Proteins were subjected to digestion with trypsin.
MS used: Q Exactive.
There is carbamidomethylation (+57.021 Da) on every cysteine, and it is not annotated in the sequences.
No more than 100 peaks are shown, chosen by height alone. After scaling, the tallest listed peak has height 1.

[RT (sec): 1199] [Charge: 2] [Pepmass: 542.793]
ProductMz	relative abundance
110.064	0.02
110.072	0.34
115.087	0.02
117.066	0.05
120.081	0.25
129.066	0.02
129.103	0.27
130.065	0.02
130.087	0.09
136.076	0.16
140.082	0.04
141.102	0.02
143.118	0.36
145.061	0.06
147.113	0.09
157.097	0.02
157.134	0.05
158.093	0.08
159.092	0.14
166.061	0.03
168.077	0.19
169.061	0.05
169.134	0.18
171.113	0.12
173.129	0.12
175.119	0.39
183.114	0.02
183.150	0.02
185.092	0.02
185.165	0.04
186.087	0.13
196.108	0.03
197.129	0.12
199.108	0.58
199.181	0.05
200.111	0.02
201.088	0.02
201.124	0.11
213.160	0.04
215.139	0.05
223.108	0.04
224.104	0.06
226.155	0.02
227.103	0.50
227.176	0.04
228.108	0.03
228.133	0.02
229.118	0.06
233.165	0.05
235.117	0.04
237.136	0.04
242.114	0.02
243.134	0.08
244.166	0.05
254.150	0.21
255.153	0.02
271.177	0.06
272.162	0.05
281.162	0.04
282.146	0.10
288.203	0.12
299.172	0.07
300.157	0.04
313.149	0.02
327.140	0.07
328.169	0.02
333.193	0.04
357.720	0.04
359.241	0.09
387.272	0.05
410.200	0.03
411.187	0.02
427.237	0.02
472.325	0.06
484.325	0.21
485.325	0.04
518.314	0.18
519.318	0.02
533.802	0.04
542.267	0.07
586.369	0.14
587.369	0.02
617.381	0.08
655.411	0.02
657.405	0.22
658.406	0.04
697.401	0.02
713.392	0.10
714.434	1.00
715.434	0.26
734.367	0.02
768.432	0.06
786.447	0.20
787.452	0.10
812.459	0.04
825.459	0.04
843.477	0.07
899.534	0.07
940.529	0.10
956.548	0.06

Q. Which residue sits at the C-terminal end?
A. Arginine, symbol R.

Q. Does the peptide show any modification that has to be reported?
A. No, none to report.

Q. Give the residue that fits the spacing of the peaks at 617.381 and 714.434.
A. Subtraction gives 97.053, which matches the residue mass of proline (P) (97.053).

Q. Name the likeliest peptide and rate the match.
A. {"GSPEPVMVLR": "99%"}

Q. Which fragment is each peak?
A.
| m/z | ion |
|---|---|
| 175.12 | y1 |
| 288.20 | y2 |
| 387.27 | y3 |
| 518.31 | y4 |
| 617.38 | y5 |
| 714.43 | y6 |
| 357.72 | y6^2 |
| 843.48 | y7 |
| 940.53 | y8 |
| 145.06 | b2 |
| 242.11 | b3 |
| 158.09 | y1-NH3 |
| 271.18 | y2-NH3 |
| 697.40 | y6-NH3 |
| 825.46 | y7-H2O |
| 224.10 | b3-H2O |
| 117.07 | a2 |
| 328.17 | internal PVM |
| 411.19 | internal SPEP |
| 427.24 | internal PVMV |
| 519.32 | y4 M+1 |
| 715.43 | y6 M+1 |
Likely co-fragmented peptide: QGIEANLALR [z=2] - b2 186.09, b3 299.17, y3 359.24, y4 472.33, y5 586.37, y6 657.41, y7 786.45, y8 899.53, y9 956.55